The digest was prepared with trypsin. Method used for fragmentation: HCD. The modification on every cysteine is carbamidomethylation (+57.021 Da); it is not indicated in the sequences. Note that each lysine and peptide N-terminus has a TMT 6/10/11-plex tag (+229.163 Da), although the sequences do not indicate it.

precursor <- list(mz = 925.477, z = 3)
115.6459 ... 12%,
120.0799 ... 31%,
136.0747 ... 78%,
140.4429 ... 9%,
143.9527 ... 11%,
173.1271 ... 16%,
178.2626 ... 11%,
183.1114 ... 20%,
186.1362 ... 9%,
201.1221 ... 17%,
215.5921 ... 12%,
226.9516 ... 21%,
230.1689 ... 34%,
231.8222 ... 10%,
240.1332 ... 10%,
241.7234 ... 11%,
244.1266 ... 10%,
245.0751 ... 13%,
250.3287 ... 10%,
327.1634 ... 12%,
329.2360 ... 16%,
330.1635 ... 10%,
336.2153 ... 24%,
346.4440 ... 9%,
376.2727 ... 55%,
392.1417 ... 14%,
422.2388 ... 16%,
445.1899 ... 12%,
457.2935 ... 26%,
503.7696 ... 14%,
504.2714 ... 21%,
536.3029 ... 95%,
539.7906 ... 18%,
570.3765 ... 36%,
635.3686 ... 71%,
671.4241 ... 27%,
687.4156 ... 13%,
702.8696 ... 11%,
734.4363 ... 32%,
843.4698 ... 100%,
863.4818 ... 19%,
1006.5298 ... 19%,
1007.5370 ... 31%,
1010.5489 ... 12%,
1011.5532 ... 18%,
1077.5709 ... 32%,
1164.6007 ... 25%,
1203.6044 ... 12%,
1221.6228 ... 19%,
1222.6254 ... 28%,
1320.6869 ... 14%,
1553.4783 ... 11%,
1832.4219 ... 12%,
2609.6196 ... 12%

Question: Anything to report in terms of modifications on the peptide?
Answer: None.

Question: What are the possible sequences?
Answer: VQITGDYASGVTVEDFEVVCK [firm]

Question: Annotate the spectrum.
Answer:
120.0799 Imm-F
136.0747 Imm-Y
173.1271 int. VT-CO
183.1114 int. VT-H2O
201.1221 int. VT
230.1689 intact tag
244.1266 int. SGV
245.0751 int. ED
329.2360 b1
330.1635 int. TVE
376.2727 y1
392.1417 int. EDF
445.1899 int. TVED
457.2935 b2
536.3029 y2
570.3765 b3
635.3686 y3
671.4241 b4
734.4363 y4
843.4698 b6
863.4818 y5
1006.5298 b7
1010.5489 y6
1077.5709 b8
1164.6007 b9
1203.6044 b10-H2O
1221.6228 b10
1222.6254 b10 M+1
1320.6869 b11

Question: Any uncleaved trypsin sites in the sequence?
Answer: Count: 0.